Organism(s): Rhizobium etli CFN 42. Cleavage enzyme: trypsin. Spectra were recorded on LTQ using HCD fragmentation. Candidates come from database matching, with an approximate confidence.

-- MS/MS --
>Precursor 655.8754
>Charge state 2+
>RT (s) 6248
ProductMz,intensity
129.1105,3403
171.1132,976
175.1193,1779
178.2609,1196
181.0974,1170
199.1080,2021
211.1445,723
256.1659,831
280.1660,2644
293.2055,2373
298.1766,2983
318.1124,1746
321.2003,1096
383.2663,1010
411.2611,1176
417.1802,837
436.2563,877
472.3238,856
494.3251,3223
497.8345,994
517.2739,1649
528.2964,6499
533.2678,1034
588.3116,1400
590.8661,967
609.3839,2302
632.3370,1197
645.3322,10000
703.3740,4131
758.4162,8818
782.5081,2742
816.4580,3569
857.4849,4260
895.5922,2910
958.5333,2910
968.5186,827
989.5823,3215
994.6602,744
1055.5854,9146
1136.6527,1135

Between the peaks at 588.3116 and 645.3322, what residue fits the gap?
The residue mass of glycine (G) is 57.0215, which matches the gap of 57.0206.

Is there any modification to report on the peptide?
No, nothing to report.

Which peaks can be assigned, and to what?
y1 +R 175.1193 | y5 517.2739 | y6 +A 588.3116 | y7 +G 645.3322 | y8 +I 758.4162 | y9 +V 857.4849 | y10 +T 958.5333 | y11 +P 1055.5854 | y11(2+) 528.2964 | b3 +VGV 256.1659 | b5-H2O 436.2563 | b12-H2O 989.5823 | internal-IG 171.1132 | internal-PT-H2O 181.0974 | internal-PT 199.1080 | internal-VPT-H2O 280.1660 | internal-VPT 298.1766 | internal-PTVI 411.2611

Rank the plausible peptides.
VGVPTVIGAGGVER (0.99)

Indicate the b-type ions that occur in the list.
b3.

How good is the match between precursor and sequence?
The m/z should be 655.8750 in theory, so the error is +0.6 ppm.